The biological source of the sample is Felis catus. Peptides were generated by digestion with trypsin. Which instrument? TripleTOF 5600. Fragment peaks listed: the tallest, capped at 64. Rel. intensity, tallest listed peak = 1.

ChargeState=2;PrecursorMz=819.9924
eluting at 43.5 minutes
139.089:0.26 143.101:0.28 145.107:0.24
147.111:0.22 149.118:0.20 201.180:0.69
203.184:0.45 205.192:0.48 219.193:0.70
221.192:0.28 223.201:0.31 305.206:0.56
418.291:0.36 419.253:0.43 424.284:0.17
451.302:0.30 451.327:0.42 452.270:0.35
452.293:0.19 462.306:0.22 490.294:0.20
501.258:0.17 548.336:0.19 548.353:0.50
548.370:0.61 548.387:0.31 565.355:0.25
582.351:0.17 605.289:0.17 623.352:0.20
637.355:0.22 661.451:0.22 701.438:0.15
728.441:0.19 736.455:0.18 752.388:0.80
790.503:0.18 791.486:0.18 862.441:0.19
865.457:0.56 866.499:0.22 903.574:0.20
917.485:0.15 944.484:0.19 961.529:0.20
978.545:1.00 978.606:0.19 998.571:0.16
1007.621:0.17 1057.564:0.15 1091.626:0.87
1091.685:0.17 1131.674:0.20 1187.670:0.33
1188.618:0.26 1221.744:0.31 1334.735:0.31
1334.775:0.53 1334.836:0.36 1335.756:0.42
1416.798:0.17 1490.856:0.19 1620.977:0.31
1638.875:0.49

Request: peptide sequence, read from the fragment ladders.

Precursor neutral mass is 1637.970 Da (m/z 819.9924, charge state 2+).

y ions read from the C-terminal end; the starting point is water plus a proton (19.018):
y1 451.327: +432.309 = K(+304.21)
y2 548.370: +97.043 = P
y3 661.451: +113.081 = L/I
The gap from the last y ion to the whole peptide (MH+) is 977.53, which corresponds to a stretch of undetermined residues

b series, read from the N-terminus, beginning at a proton (1.007):
b1 419.253: +418.246 = N with the terminal +304.21
b2 490.294: +71.041 = A
b3 637.355: +147.061 = F
b4 752.388: +115.033 = D
b5 865.457: +113.069 = L/I
b6 978.545: +113.088 = L/I
b7 1091.626: +113.081 = L/I
Delta (MH+ - H2O - last b): 529.34 = a gap (could be K(+304.21) + P, in either order)

The sequence assigned to this spectrum is [iTRAQ8plex]-NAFDLLLPK[iTRAQ8plex], and its computed mass is 1637.997 Da. The steps do not tell L from I, so the letters chosen there are not shown by the ladders.

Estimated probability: 90%
Assigned peaks: b1 at 419.253, y1 at 451.327, a2 at 462.306, b2 at 490.294, y2 at 548.370, b3 at 637.355, y3 at 661.451, b4 at 752.388, b5 at 865.457, b6-NH3 at 961.529, b6 at 978.545, b7 at 1091.626